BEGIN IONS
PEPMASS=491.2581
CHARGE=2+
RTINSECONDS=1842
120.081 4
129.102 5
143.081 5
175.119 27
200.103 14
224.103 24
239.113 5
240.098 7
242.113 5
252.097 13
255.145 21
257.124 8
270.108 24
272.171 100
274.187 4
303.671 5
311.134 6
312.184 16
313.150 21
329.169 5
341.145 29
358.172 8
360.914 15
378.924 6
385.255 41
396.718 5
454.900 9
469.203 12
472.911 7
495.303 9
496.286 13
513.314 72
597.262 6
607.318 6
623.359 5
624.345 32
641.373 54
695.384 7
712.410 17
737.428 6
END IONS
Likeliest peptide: (-17.03)-QSAAQQLPR 99%
Formula: C41H68N14O14; Backbone bonds with an ion: 6 of 8; Neutral mass: 980.502 Da
Peak identities: int. AA (143.081), y1 (175.119), int. AQ (200.103), a3 (242.113), b3-18 (252.097), y2-17 (255.145), int. QQ (257.124), b3 (270.108), y2 (272.171), a4 (313.150), b4 (341.145), int. SAAQ (358.172), y3 (385.255), b5 (469.203), y4-18 (495.303), y4-17 (496.286), y4 (513.314), b6 (597.262), y5-17 (624.345), y5 (641.373), y6-17 (695.384), y6 (712.410)

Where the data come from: Peptides were generated by digestion with trypsin. Instrument of acquisition: Orbitrap Fusion.